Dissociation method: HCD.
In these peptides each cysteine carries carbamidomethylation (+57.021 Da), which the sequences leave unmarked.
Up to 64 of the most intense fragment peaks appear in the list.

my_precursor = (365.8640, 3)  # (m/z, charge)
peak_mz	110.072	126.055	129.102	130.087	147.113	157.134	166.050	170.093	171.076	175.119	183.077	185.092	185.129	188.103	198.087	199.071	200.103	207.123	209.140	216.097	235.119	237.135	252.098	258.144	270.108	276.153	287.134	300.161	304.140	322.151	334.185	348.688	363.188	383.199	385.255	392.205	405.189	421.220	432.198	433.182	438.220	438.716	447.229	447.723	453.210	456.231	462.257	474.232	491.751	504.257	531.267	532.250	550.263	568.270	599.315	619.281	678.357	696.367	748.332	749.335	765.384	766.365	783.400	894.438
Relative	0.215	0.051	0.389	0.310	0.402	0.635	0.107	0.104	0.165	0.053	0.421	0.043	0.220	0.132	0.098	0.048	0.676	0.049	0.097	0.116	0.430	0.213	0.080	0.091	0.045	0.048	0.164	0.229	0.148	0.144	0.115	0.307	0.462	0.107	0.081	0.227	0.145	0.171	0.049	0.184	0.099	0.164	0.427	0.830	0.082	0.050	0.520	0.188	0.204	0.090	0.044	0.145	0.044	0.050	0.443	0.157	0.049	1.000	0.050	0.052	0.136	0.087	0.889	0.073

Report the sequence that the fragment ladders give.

The neutral mass is 1094.570 Da for the 3+ precursor at m/z 365.8640.

y ladder, starting at 19.018 for water plus a proton, read from the C-terminus:
y1 147.113: +128.095 = K
y2 276.153: +129.040 = E
y3 363.188: +87.035 = S
y4 462.257: +99.069 = V
y5 599.315: +137.058 = H
y6 696.367: +97.052 = P
y7 783.400: +87.033 = S
Gap between the last y ion and the whole peptide (MH+): 312.18 = a gap, left open

From these steps alone: (312.18 Da)SPHVSEK.

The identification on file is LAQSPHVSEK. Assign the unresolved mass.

- LAQ: calculated 312.180, observed 312.18
The whole peptide comes to 1094.572 Da, against 1094.570 measured.

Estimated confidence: almost certain
Fragment assignments: 110.07 imm H | 129.10 y1-H2O | 130.09 y1-NH3 | 147.11 y1 | 157.13 a2 | 185.09 internal-SP | 185.13 b2 | 188.10 internal-QS-CO | 198.09 internal-QS-H2O | 200.10 internal-AQ | 207.12 internal-PH-CO | 209.14 internal-HV-CO | 216.10 internal-QS | 235.12 internal-PH | 237.14 internal-HV | 258.14 y2-H2O | 276.15 y2 | 287.13 internal-AQS | 300.16 y5^2 | 304.14 internal-SPH-H2O | 322.15 internal-SPH | 334.19 internal-PHV | 348.69 y6^2 | 363.19 y3 | 392.21 y7^2 | 421.22 internal-SPHV | 447.23 y8-H2O^2 | 447.72 y8-NH3^2 | 453.21 internal-HVSE | 456.23 y8^2 | 462.26 y4 | 491.75 y9^2 | 550.26 internal-PHVSE | 599.32 y5 | 678.36 y6-H2O | 696.37 y6 | 765.38 y7-H2O | 783.40 y7 | 894.44 y8-NH3